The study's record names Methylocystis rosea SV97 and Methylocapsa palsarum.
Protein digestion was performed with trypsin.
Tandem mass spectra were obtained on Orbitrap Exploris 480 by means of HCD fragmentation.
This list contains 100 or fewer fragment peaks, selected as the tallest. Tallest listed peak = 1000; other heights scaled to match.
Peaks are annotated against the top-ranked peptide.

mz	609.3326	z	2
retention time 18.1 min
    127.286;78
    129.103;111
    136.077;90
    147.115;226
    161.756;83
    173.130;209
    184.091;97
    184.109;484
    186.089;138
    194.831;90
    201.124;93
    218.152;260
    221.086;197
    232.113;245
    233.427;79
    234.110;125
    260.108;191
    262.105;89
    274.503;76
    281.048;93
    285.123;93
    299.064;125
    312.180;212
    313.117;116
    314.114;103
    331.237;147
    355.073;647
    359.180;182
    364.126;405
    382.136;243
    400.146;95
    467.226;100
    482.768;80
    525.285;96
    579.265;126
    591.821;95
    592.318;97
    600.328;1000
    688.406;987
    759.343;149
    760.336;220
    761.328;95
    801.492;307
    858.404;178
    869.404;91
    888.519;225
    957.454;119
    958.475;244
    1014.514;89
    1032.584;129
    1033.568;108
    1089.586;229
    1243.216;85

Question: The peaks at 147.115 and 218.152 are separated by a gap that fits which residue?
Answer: It works out to 71.037, which fits alanine (A) (residue mass 71.037).

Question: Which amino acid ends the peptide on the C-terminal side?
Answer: Lysine [K].

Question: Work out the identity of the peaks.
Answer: 600.328 p-H2O²⁺ | 688.406 y6 | 801.492 y7 | 218.152 y2 | 147.115 y1 | 888.519 y8 | 331.237 y3 | 186.089 b2 | 1032.584 y10 | 313.117 b4-NH3 | 129.103 y1-H2O | 400.146 b5-NH3 | 201.124 y2-NH3

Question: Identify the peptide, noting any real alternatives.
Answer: QGGSSITQQLAK
Probability correct: 99%

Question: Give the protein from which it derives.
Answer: Penicillin-binding protein 1A (SAMN05444581_10452, A0A1I3XTY3, Methylocapsa palsarum), residues 168 to 179.